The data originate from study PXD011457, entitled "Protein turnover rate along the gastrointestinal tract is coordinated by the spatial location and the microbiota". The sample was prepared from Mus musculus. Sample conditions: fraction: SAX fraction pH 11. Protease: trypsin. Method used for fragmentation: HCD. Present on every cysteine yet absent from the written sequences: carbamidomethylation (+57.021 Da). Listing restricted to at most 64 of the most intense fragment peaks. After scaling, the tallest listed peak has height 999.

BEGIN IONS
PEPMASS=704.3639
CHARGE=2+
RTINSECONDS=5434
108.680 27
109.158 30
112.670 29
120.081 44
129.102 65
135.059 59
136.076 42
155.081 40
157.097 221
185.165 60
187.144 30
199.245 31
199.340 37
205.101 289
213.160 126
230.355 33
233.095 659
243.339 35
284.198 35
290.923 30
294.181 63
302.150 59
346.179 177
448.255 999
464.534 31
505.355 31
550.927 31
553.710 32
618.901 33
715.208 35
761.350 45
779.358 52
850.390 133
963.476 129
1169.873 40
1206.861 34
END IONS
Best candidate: TMIVLAESDPGFK
Certainty: 0.99
Not ruled out: nothing close
Mods: none; Calculated mass: 1406.7116 Da; Error: +1.2 ppm; Bond coverage: 7 of 12; Source protein: Protein Noxp20 (Fam114a1, Q9D281); Neutral mass: 1406.713 Da; Residues whose order the peaks leave open: T1-M2, E7-D9, P10-G11, F12-K13
Peak identities: {"294.181": "y2", "448.255": "y4", "779.358": "y7", "850.390": "y8", "963.476": "y9", "233.095": "b2", "346.179": "b3", "129.102": "y1-H2O", "761.350": "y7-H2O", "205.101": "a2", "155.081": "internal PG", "185.165": "internal IV-CO", "213.160": "internal IV", "284.198": "internal VLA", "302.150": "internal PGF", "120.081": "immonium F"}